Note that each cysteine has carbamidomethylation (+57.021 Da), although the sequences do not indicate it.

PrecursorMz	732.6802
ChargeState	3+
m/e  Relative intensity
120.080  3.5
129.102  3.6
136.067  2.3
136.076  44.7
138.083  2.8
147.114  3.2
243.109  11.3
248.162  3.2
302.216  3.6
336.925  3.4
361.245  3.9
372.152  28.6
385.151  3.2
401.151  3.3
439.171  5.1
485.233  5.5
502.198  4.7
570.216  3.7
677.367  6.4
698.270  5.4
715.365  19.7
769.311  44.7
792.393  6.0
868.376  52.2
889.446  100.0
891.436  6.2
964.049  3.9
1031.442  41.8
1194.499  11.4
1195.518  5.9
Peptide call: DHWMQAVYYLPDGMTIQK, probability 0.99
Modified residues: none
Chemical formula: C100H146N24O28S2
Mass error: +0.4 ppm
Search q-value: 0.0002
Protein match: Protein arginine N-methyltransferase (LOC113498157, A0A7E5VZY1)
Residues: 343-360
Fragment ions: y1-H2O (129.102), imm Y (136.076), y1 (147.114), b6++ (385.151), internal PDGM (401.151), b3 (439.171), internal PDGMT (502.198), b4 (570.216), y6 (677.367), b5 (698.270), b6 (769.311), y7 (792.393), b7 (868.376), y8 (889.446), b8 (1031.442), b9 (1194.499)

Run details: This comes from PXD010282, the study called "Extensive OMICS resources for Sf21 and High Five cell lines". The study covers Spodoptera frugiperda and Trichoplusia ni. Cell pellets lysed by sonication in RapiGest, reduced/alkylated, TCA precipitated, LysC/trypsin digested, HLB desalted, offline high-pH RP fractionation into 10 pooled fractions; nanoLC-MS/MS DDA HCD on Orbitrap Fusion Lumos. Sample details: strain: High Five; material: cells; extract: tryptic peptides, high pH reversed-phase prefractionated; method: MaxQuant Andromeda peak list, HCD FTMS. Proteolysis: trypsin. These are deconvoluted peaks, so an ion of higher charge, the precursor included, can appear at its 1+ m/z.